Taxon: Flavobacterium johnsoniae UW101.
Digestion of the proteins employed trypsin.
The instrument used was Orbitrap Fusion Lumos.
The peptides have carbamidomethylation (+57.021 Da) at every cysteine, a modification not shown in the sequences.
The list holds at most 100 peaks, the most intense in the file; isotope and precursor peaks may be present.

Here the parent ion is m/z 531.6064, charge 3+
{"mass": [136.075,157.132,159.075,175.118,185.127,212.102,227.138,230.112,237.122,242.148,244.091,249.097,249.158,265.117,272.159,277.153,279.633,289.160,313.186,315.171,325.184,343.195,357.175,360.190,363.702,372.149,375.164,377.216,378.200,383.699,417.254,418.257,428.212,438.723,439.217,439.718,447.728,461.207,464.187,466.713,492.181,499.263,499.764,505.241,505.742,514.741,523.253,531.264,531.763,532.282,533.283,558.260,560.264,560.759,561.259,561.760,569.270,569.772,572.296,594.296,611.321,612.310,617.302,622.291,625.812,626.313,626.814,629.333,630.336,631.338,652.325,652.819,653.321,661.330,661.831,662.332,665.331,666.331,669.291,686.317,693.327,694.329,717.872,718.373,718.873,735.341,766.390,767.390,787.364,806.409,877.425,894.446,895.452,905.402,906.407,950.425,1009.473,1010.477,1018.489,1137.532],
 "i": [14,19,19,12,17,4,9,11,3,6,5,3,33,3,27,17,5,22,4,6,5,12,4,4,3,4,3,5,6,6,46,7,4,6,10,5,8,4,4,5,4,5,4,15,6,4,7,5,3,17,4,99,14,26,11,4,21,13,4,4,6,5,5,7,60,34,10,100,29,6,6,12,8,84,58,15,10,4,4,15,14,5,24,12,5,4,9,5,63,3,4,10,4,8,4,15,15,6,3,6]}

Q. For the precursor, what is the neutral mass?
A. Result 1591.797 Da; calc: (m/z − 1.00728) × 3.

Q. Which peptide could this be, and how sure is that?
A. SAIALQDQHPN[Deamidated]KNR (secure, 98%)

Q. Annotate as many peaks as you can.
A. 157.132 internal AI-CO; 159.075 b2; 175.118 y1; 185.127 internal AI; 242.148 internal LQ; 244.091 internal QD; 272.159 b3; 289.160 y2; 313.186 internal ALQ; 315.171 y5++; 325.184 b4-H2O; 343.195 b4; 357.175 internal LQD; 372.149 internal QDQ; 383.699 y6++; 417.254 y3; 418.257 y3 M+1; 428.212 internal ALQD; 439.217 y7-NH3++; 439.718 y7-NH3++ M+1; 447.728 y7++; 505.241 y8++; 505.742 y8++ M+1; 560.264 y9-H2O++; 560.759 y9-NH3++; 561.259 y9-NH3++ M+1; 561.760 y9-NH3++ M+2; 569.270 y9++; 569.772 y9++ M+1; 612.310 y5-NH3; 617.302 y10-NH3++; 625.812 y10++; 626.313 y10++ M+1; 626.814 y10++ M+2; 629.333 y5; 630.336 y5 M+1; 631.338 y5 M+2; 652.325 y11-H2O++; 652.819 y11-NH3++; 653.321 y11-NH3++ M+1; 661.330 y11++; 661.831 y11++ M+1; 662.332 y11++ M+2; 717.872 y12++; 718.373 y12++ M+1; 718.873 y12++ M+2; 766.390 y6; 767.390 y6 M+1; 877.425 y7-NH3; 894.446 y7; 895.452 y7 M+1; 1009.473 y8; 1010.477 y8 M+1; 1137.532 y9

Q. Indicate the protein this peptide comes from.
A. Aldehyde dehydrogenase (Fjoh_4869, A5FA99), residues 252 to 265.

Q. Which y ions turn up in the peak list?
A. y1, y2, y3, y5, y6, y7, y8, y9, y10, y11 and y12.

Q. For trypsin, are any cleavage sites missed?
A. Missed sites: 1, after K12.

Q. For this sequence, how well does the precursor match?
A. The m/z should be 531.6095 in theory, so the error is -5.8 ppm.